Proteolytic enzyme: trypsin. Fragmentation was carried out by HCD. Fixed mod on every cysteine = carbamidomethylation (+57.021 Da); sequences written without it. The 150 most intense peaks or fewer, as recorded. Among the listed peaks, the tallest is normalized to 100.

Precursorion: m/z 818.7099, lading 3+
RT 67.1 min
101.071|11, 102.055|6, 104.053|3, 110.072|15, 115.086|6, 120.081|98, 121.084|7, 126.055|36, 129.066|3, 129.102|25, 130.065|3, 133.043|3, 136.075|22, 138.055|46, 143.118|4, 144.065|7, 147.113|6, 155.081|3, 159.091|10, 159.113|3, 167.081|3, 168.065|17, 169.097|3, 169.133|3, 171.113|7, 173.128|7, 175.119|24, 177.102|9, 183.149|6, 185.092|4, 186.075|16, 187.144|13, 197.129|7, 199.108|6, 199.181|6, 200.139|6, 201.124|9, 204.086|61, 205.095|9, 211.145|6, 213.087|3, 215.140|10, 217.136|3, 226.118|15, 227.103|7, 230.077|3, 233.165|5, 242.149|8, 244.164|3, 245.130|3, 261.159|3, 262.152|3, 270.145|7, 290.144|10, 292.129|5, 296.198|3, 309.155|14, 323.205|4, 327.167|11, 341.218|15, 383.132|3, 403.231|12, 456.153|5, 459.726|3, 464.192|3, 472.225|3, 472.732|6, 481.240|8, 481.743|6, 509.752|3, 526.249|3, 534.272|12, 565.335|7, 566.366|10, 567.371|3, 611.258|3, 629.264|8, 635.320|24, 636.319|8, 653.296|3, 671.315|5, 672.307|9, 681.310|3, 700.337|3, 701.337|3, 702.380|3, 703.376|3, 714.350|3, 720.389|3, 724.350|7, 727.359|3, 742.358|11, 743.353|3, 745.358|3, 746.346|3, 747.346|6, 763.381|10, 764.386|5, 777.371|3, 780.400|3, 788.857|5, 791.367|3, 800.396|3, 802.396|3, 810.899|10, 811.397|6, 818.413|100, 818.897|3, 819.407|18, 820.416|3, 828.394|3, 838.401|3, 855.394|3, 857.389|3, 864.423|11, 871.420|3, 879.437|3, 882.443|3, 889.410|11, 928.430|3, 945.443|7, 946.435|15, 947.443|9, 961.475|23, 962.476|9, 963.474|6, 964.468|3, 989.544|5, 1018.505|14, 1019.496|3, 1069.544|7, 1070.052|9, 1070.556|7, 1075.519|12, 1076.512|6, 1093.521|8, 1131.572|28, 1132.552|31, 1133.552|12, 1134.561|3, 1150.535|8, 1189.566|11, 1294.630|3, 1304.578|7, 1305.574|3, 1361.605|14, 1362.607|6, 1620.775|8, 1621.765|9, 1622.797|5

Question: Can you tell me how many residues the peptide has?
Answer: 24 residues.

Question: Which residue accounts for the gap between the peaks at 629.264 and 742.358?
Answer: Observed difference: 113.094. Matching residue: leucine or isoleucine (L/I). Residue mass: 113.084.

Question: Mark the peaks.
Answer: 101.071 [imm Q]; 104.053 [imm M]; 110.072 [imm H]; 120.081 [imm F]; 121.084 [imm F isotope]; 155.081 [internal GP]; 171.113 [internal PT-CO]; 175.119 [y1+]; 177.102 [internal FG-CO]; 199.108 [internal PT]; 205.095 [internal FG]; 217.136 [internal ML-CO]; 230.077 [internal GDG]; 233.165 [internal FL-CO]; 245.130 [internal ML]; 261.159 [internal FL]; 290.144 [y2+]; 309.155 [y5-H2O++]; 327.167 [internal PTQ]; 403.231 [y3+]; 464.192 [b5-H2O+]; 472.732 [y8-NH3++]; 481.240 [y8++]; 481.743 [y8++ isotope]; 509.752 [y9++]; 534.272 [y4+]; 611.258 [b6-H2O+]; 629.264 [b6+]; 635.320 [y5+]; 636.319 [y5+ isotope]; 672.307 [y14-H2O++]; 681.310 [y14++]; 724.350 [b7-H2O+]; 742.358 [b7+]; 745.358 [y6-H2O+]; 746.346 [y6-NH3+]; 763.381 [y6+]; 764.386 [y6+ isotope]; 864.423 [y7+]; 871.420 [b8-H2O+]; 889.410 [b8+]; 928.430 [b9-H2O+]; 946.435 [b9+]; 947.443 [b9+ isotope]; 961.475 [y8+]; 962.476 [y8+ isotope]; 963.474 [y8+ 2nd isotope]; 1018.505 [y9+]; 1075.519 [y10+]; 1093.521 [b10+]; 1132.552 [y11+]; 1133.552 [y11+ isotope]; 1134.561 [y11+ 2nd isotope]; 1150.535 [b11+]; 1189.566 [y12+]; 1304.578 [y13+]; 1305.574 [y13+ isotope]; 1361.605 [y14+]; 1362.607 [y14+ isotope]

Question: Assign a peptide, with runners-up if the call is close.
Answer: AN[Deamidated]HSAFLFGFGDGGGGPTQTMLDR
Conf.: 99%
Not ruled out: none in contention